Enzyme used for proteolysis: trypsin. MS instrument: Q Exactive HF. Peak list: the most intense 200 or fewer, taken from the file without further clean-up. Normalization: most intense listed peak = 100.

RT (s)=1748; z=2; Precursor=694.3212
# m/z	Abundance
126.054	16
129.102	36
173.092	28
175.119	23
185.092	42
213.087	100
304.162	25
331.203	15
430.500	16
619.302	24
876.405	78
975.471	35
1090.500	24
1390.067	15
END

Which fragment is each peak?
y1 175.119
y2 304.162
y5 619.302
y8 876.405
y9 975.471
y10 1090.500
a2 173.092
int(PD-CO) 185.092
int(PD) 213.087

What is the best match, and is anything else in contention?
* AEPDVGAESVEER	high, 99%

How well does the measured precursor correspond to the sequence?
A theoretical m/z of 694.3204 puts the error at +1.1 ppm.